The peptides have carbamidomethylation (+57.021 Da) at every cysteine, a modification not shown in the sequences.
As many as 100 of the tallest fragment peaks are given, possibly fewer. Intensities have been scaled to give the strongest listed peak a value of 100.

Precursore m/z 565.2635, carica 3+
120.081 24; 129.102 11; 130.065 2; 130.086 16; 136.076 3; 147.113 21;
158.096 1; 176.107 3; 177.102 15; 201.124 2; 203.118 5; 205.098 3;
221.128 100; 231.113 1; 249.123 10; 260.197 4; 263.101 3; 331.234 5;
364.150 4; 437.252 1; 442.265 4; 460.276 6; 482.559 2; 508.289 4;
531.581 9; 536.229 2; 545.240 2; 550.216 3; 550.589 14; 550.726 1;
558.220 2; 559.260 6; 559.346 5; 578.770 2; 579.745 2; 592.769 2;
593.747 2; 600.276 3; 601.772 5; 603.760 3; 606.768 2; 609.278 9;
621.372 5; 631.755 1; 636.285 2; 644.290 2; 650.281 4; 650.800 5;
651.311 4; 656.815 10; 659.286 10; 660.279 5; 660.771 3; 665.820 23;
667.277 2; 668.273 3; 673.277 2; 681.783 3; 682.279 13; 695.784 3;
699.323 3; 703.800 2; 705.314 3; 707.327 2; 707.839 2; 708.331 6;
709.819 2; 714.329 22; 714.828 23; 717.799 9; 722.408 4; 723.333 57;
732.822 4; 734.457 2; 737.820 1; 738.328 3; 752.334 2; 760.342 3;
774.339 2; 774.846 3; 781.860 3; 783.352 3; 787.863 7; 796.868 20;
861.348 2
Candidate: none found
Observed mass: 1692.769 Da

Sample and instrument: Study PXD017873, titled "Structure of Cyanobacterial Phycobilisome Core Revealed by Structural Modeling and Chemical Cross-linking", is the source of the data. The origin of the sample is Synechocystis sp. PCC 6803 substr. GT-S. Sample details: treatment: BS3 chemical cross-linking. The proteins underwent trypsin digestion. Acquisition was done on Q Exactive HF.